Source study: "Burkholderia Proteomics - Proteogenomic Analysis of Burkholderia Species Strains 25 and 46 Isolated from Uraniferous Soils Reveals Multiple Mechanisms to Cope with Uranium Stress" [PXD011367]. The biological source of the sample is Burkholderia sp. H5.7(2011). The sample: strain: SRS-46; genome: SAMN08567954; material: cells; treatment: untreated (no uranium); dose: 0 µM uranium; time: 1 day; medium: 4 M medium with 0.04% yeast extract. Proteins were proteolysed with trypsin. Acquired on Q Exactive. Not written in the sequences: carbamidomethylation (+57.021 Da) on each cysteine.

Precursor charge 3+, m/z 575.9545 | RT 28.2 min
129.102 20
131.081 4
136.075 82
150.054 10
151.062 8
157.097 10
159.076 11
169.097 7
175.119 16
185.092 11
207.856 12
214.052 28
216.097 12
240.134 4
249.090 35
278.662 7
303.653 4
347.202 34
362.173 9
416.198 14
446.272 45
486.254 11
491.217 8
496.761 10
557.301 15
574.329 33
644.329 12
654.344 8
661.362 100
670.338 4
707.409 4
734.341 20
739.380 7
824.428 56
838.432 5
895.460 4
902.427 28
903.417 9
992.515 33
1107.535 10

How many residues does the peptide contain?
It has 15 residues.

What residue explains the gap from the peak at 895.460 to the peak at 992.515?
The separation is 97.055, consistent with proline (P) at residue mass 97.053.

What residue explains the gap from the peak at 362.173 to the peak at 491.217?
The residue matching the gap of 129.044 is glutamate (E), residue mass 129.043.

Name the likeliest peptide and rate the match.
#1 TM[Oxidation]IEKDPAYSQVTAR (99%)

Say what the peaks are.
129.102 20 ?
131.081 4 ?
136.075 82 imm(Y)
150.054 10 ?
151.062 8 ?
157.097 10 ?
159.076 11 ?
169.097 7 internal PA
175.119 16 y1
185.092 11 b2-64
207.856 12 ?
214.052 28 ?
216.097 12 internal SQ
240.134 4 ?
249.090 35 b2
278.662 7 y5-18^2
303.653 4 ?
347.202 34 y3
362.173 9 b3
416.198 14 b7^2
446.272 45 y4
486.254 11 internal IEKD
491.217 8 b4
496.761 10 y9^2
557.301 15 y5-17
574.329 33 y5
644.329 12 y6-17
654.344 8 ?
661.362 100 y6
670.338 4 b6-64
707.409 4 ?
734.341 20 b6
739.380 7 y13^2
824.428 56 y7
838.432 5 b8-64
895.460 4 y8
902.427 28 b8
903.417 9 ?
992.515 33 y9
1107.535 10 y10

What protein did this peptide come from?
Ribonucleoside-diphosphate reductase (DM43_2413, A0AA88Z2F8, Burkholderia cepacia), residues 219 to 233 (shared; other genes: 20).

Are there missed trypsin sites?
It contains 1, located after K5.

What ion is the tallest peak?
The ion observed at m/z 661.362 is y6. It represents the last 6 residues (SQVTAR), charge 1+.

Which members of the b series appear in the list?
b2, b3, b4, b6, b7 and b8.